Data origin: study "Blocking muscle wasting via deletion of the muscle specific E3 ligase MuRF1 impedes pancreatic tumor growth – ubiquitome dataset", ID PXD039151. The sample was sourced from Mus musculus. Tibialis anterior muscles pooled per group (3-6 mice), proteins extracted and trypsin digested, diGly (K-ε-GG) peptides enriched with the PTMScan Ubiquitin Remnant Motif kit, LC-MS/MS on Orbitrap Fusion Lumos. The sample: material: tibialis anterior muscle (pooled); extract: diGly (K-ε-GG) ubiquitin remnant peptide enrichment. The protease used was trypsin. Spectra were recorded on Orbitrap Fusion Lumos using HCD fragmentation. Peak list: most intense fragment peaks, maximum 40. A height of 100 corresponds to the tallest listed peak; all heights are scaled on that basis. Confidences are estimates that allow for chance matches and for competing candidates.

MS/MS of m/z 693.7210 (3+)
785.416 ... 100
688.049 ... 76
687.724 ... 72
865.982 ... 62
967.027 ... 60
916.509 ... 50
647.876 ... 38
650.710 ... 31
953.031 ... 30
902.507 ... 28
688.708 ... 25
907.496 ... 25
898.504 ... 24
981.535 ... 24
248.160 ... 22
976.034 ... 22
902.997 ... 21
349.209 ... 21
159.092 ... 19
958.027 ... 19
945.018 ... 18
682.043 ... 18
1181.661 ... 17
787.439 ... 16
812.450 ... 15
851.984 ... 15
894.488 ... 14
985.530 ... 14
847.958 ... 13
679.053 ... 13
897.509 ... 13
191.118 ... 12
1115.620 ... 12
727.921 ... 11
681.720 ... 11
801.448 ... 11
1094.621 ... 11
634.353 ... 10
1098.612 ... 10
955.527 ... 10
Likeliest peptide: ERGITIDISLWK[Trimethyl]FETTK (good)
Calculated monoisotopic mass: 2078.1412 Da | Error: -0.0 ppm | Precursor neutral mass: 2078.141 Da | Stretches of unproven order: G3-I4, T5-D7, W11-K12
Fragment annotation: y2 248.16; y3 349.21; y7 981.54; y8 1094.62; y9 1181.66; y10++ 647.88; y13++ 812.45; y15++ 897.51; y16+++ 650.71; b7 785.42; b8 898.50; b9 985.53; b10 1098.61; b12++ 727.92; b13++ 801.45; b14++ 865.98; b15++ 916.51; b16++ 967.03; b15-H2O++ 907.50; b16-H2O++ 958.03; precursor-H2O+++ 687.72; precursor-NH3+++ 688.05; immonium W 159.09